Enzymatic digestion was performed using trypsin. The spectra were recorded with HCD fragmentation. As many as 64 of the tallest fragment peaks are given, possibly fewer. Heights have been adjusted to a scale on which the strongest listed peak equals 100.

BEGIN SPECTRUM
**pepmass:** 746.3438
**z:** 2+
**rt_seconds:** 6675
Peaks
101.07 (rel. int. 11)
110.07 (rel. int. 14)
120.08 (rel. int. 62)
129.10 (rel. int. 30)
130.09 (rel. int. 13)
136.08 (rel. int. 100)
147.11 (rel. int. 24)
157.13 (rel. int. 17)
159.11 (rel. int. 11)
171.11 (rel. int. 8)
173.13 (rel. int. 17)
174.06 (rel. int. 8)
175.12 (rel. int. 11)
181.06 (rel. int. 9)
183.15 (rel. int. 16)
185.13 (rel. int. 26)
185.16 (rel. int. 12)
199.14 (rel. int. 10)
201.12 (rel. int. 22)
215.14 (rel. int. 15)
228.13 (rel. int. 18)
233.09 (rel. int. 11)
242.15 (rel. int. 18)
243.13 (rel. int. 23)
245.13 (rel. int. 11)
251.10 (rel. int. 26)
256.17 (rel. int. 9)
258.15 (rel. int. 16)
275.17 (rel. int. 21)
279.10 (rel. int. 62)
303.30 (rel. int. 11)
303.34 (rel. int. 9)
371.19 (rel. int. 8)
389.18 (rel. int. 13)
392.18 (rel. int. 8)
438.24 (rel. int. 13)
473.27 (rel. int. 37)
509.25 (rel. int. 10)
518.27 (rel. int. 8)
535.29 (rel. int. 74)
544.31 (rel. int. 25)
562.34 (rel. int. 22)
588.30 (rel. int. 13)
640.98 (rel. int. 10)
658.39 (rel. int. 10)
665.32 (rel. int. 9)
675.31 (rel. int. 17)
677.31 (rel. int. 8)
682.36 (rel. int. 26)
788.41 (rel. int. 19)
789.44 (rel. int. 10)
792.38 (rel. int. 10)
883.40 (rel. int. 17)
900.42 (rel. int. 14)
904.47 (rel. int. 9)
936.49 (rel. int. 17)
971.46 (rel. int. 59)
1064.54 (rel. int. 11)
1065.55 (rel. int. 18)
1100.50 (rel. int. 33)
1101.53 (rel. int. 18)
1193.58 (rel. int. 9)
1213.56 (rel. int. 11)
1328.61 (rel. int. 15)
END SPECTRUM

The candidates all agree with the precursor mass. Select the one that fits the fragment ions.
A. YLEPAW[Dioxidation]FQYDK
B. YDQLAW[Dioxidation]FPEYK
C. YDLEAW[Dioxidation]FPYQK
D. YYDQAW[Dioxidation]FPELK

The answer is C. b and y ions matched to peaks: 2 for A, 3 for B, 11 for C and 2 for D.

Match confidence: strong, 90%
Peak identities: immonium Q 101.07 | immonium F 120.08 | y_1-H2O 129.10 | y_1-NH3 130.09 | immonium Y 136.08 | y_1 147.11 | LE-CO internal 215.14 | LE internal 243.13 | FP internal 245.13 | a_2 251.10 | y_2-NH3 258.15 | y_2 275.17 | b_2 279.10 | PYQ internal 389.18 | b_3 392.18 | y_3 438.24 | y_4-NH3 518.27 | y_4 535.29 | y_5-NH3 665.32 | y_5 682.36 | y_6-NH3 883.40 | y_6 900.42 | y_7 971.46 | y_8 1100.50 | y_10 1328.61